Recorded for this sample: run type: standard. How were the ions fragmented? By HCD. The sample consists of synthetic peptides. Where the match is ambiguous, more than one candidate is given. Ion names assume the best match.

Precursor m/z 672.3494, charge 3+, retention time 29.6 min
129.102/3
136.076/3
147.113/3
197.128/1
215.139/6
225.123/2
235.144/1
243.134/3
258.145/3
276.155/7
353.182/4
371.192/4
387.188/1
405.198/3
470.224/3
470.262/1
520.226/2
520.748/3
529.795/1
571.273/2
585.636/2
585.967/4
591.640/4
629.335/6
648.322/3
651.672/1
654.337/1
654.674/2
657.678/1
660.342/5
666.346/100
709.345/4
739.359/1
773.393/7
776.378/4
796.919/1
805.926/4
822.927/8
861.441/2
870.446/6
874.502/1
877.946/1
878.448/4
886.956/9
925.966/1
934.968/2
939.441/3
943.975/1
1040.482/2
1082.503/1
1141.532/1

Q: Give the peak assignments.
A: 147.113 [y1], 276.155 [y2], 405.198 [y3], 520.226 [y4], 648.322 [y5], 776.378 [y6], 939.441 [y7], 470.224 [y7++], 1040.482 [y8], 520.748 [y8++], 1141.532 [y9], 571.273 [y9++], 709.345 [y11++], 773.393 [y12++], 822.927 [y13++], 886.956 [y14++], 591.640 [y14+++], 629.335 [y15+++], 243.134 [b2], 371.192 [b3], 470.262 [b4], 874.502 [b7], 805.926 [b13++], 870.446 [b14++], 934.968 [b15++], 129.102 [y1-H2O], 258.145 [y2-H2O], 387.188 [y3-H2O], 877.946 [y14-H2O++], 878.448 [y14-NH3++], 225.123 [b2-H2O], 353.182 [b3-H2O], 529.795 [b9-H2O++], 796.919 [b13-H2O++], 861.441 [b14-H2O++], 925.966 [b15-H2O++], 215.139 [a2], 666.346 [precursor-H2O+++], 136.076 [immonium Y]

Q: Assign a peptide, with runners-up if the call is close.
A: ELQVKYLTTYQKDEEK
Est. probability: 0.99
Lower-ranked matches: n/a